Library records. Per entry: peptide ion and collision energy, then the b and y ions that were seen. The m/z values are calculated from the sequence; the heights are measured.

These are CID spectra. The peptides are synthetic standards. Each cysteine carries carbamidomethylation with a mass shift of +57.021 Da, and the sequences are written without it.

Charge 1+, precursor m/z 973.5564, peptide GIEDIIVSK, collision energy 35
916.535 1 (y8); 827.451 26 (b8); 803.451 18 (y7); 740.419 61 (b7); 674.408 27 (y6); 641.350 81 (b6)
559.381 50 (y5); 528.266 100 (b5); 446.297 51 (y4); 415.182 37 (b4); 333.213 28 (y3); 300.155 4 (b3)

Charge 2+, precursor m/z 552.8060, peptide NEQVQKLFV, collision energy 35
987.526 9 (b8); 861.519 6 (y7); 840.457 54 (b7); 733.461 6 (y6); 727.373 7 (b6); 634.392 9 (y5)
599.278 8 (b5); 506.334 8 (y4); 495.785 2 (y8^2); 494.267 100 (b8^2); 471.220 17 (b4); 431.263 1 (y7^2)
420.732 20 (b7^2); 378.239 2 (y3); 372.151 4 (b3); 364.190 2 (b6^2); 265.155 26 (y2); 244.093 3 (b2)

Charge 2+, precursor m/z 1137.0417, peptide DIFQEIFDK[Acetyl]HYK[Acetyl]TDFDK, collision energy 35
1897.897 2 (y14); 1864.875 27 (b14); 1769.838 12 (y13); 1749.848 6 (b13); 1648.801 40 (b12); 1640.796 35 (y12)
1527.711 100 (y11); 1478.695 37 (b11); 1380.643 75 (y10); 1315.632 43 (b10); 1265.616 90 (y9); 1178.573 12 (b9)
1095.510 73 (y8); 1079.528 34 (y16^2); 1063.989 7 (b16^2); 1022.986 75 (y15^2); 1008.467 10 (b8); 1006.475 8 (b15^2)
958.452 61 (y7); 949.452 12 (y14^2); 932.941 3 (b14^2); 893.440 17 (b7); 885.423 14 (y13^2); 875.428 6 (b13^2)
824.904 2 (b12^2); 820.901 15 (y12^2); 795.388 42 (y6); 764.359 4 (y11^2); 746.372 17 (b6); 739.851 1 (b11^2)
690.825 1 (y10^2); 658.320 1 (b10^2); 633.288 38 (b5); 625.283 28 (y5); 524.235 11 (y4); 504.245 6 (b4)
409.208 18 (y3); 376.187 3 (b3)

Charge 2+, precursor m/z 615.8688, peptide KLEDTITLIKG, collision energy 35
1102.635 28 (y10); 1027.603 100 (b9); 989.551 27 (y9); 914.519 35 (b8); 860.509 10 (y8); 801.435 8 (b7)
745.482 17 (y7); 700.388 8 (b6); 644.434 3 (y6); 587.304 3 (b5); 578.353 3 (b10^2); 531.350 7 (y5)
486.256 14 (b4); 457.763 2 (b8^2); 430.302 4 (y4); 371.229 3 (b3); 317.218 6 (y3); 242.186 7 (b2)
204.134 13 (y2)

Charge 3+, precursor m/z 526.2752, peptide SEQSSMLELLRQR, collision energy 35
745.393 1 (y12^2); 680.872 100 (y11^2); 616.843 32 (y10^2); 573.327 7 (y9^2); 464.290 2 (y7^2); 407.748 2 (y6^2)
345.140 2 (b3); 217.082 10 (b2)

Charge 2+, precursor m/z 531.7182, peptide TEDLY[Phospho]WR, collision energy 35
888.318 1 (b6); 832.339 100 (y5); 717.312 18 (y4); 702.238 6 (b5); 604.228 32 (y3); 481.194 2 (y6^2)
459.209 9 (b4); 416.673 3 (y5^2); 361.198 12 (y2); 359.160 1 (y4^2); 346.124 18 (b3); 231.098 27 (b2)
175.119 3 (y1)

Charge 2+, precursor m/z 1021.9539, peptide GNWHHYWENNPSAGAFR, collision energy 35
1868.789 4 (b16); 1685.757 2 (y14); 1650.683 2 (b14); 1593.662 4 (b13); 1548.698 83 (y13); 1522.625 2 (b12)
1435.593 6 (b11); 1411.639 100 (y12); 1338.540 27 (b10); 1248.576 98 (y11); 1224.497 19 (b9); 1110.454 35 (b8)
1062.496 58 (y10); 993.443 27 (y16^2); 981.411 35 (b7); 936.422 40 (y15^2); 934.898 21 (b16^2); 933.454 58 (y9)
861.364 10 (b15^2); 843.382 44 (y14^2); 825.845 10 (b14^2); 819.411 38 (y8); 797.335 8 (b13^2); 795.332 81 (b6)
774.853 31 (y13^2); 761.816 13 (b12^2); 718.300 6 (b11^2); 706.323 23 (y12^2); 705.368 52 (y7); 669.774 4 (b10^2)
632.269 40 (b5); 612.752 6 (b9^2); 608.315 8 (y6); 531.752 4 (y10^2); 521.283 6 (y5); 495.210 19 (b4)
467.230 10 (y9^2); 450.246 27 (y4); 410.209 4 (y8^2); 358.151 6 (b3); 322.187 2 (y2)

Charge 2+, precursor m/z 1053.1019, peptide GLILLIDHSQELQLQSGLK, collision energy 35
1959.091 2 (b18); 1846.007 2 (b17); 1822.007 6 (y16); 1788.985 8 (b16); 1708.923 15 (y15); 1701.953 20 (b15)
1595.839 47 (y14); 1573.895 36 (b14); 1482.755 100 (y13); 1460.811 44 (b13); 1367.728 90 (y12); 1332.752 45 (b12)
1230.669 77 (y11); 1219.668 44 (b11); 1143.637 23 (y10); 1090.625 18 (b10); 1024.591 3 (y18^2); 1015.578 28 (y9)
980.049 7 (b18^2); 968.049 15 (y17^2); 962.567 19 (b9); 923.507 4 (b17^2); 911.507 31 (y16^2); 894.996 3 (b16^2)
886.536 38 (y8); 875.535 33 (b8); 854.965 20 (y15^2); 798.423 14 (y14^2); 787.451 9 (b14^2); 773.452 27 (y7)
741.881 5 (y13^2); 738.476 9 (b7); 730.909 7 (b13^2); 684.367 9 (y12^2); 666.880 5 (b12^2); 645.393 28 (y6)
623.449 10 (b6); 610.338 6 (b11^2); 532.309 16 (y5); 510.365 32 (b5); 481.787 1 (b9^2); 404.250 21 (y4)
397.281 20 (b4); 317.218 5 (y3)

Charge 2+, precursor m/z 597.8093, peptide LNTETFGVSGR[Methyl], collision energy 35
1081.527 4 (y10); 1006.484 5 (b10); 967.484 100 (y9); 949.463 20 (b9); 866.437 33 (y8); 862.430 34 (b8)
763.362 8 (b7); 737.394 89 (y7); 706.341 28 (b6); 636.346 58 (y6); 559.272 18 (b5); 541.267 26 (y10^2)
489.278 98 (y5); 484.246 17 (y9^2); 458.225 22 (b4); 433.722 2 (y8^2); 432.257 19 (y4); 369.201 2 (y7^2)
333.188 94 (y3); 329.182 12 (b3); 246.156 12 (y2); 228.134 20 (b2); 189.135 5 (y1)

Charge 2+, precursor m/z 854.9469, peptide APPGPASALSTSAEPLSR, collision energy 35
1540.797 36 (y16); 1534.775 1 (b17); 1447.743 1 (b16); 1443.744 6 (y15); 1386.722 10 (y14); 1334.659 3 (b15)
1289.670 2 (y13); 1237.606 15 (b14); 1218.632 6 (y12); 1131.600 8 (y11); 1108.563 3 (b13); 1060.563 15 (y10)
1037.526 3 (b12); 950.494 3 (b11); 947.479 20 (y9); 860.447 2 (y8); 819.428 100 (y17^2); 770.902 47 (y16^2)
762.414 16 (b9); 759.400 10 (y7); 722.376 2 (y15^2); 693.865 3 (y14^2); 672.367 6 (y6); 649.330 7 (b8)
601.330 6 (y5); 578.293 3 (b7); 491.261 2 (b6); 474.243 1 (y9^2); 472.288 26 (y4); 420.224 2 (b5)
323.171 4 (b4)

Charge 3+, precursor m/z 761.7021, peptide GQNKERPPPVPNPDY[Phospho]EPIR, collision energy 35
1570.730 1 (y13); 1376.625 2 (y11); 1314.691 4 (b12); 1279.572 2 (y10); 1180.503 51 (y9); 1103.596 96 (b10)
1083.451 11 (y8); 1054.994 12 (b18^2); 1049.510 16 (y17^2); 992.488 9 (y16^2); 969.408 100 (y7); 949.925 13 (b16^2)
928.441 4 (y15^2); 907.474 1 (b8); 872.355 7 (y6); 863.919 16 (y14^2); 810.422 3 (b7); 785.869 76 (y13^2)
757.328 2 (y5); 737.342 20 (y12^2); 713.369 78 (b6); 706.376 4 (b13^2); 688.816 3 (y11^2); 657.849 24 (b12^2)
640.290 7 (y10^2); 600.828 12 (b11^2); 590.755 71 (y9^2); 557.268 8 (b5); 552.301 62 (b10^2); 542.229 5 (y8^2)
514.298 8 (y4); 502.767 3 (b9^2); 485.208 44 (y7^2); 454.241 1 (b8^2); 436.681 2 (y6^2); 428.225 13 (b4)
405.714 1 (b7^2); 385.256 18 (y3); 288.203 1 (y2)

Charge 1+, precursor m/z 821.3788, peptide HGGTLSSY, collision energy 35
684.320 7 (y7); 640.305 100 (b7); 627.298 4 (y6); 553.273 56 (b6); 466.241 69 (b5); 356.145 13 (y3)
353.157 11 (b4); 269.113 4 (y2); 252.109 4 (b3)

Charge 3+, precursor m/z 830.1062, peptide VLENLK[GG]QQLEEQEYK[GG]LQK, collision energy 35
1858.918 1 (b14); 1695.855 1 (b13); 1677.844 1 (y12); 1566.812 3 (b12); 1549.786 2 (y11); 1438.754 5 (b11)
1421.727 5 (y10); 1309.711 17 (b10); 1308.643 11 (y9); 1195.122 10 (y17^2); 1180.668 22 (b9); 1179.600 24 (y8)
1171.603 38 (b17^2); 1138.579 55 (y16^2); 1107.574 19 (b16^2); 1074.058 99 (y15^2); 1067.584 13 (b8); 1050.558 33 (y7)
1017.037 17 (y14^2); 960.495 100 (y13^2); 939.526 9 (b7); 929.963 5 (b14^2); 922.499 31 (y6); 848.431 4 (b13^2)
839.426 7 (y12^2); 811.467 41 (b6); 793.457 50 (y5); 783.910 8 (b12^2); 775.396 12 (y11^2); 719.880 10 (b11^2)
711.367 19 (y10^2); 655.359 7 (b10^2); 654.825 9 (y9^2); 630.393 27 (y4); 590.838 3 (b9^2); 590.304 7 (y8^2)
569.329 17 (b5); 534.296 2 (b8^2); 525.783 5 (y7^2); 470.267 10 (b7^2); 461.753 3 (y6^2); 456.245 7 (b4)
406.237 4 (b6^2); 397.232 3 (y5^2); 388.255 15 (y3); 342.202 6 (b3); 315.700 1 (y4^2); 275.171 4 (y2)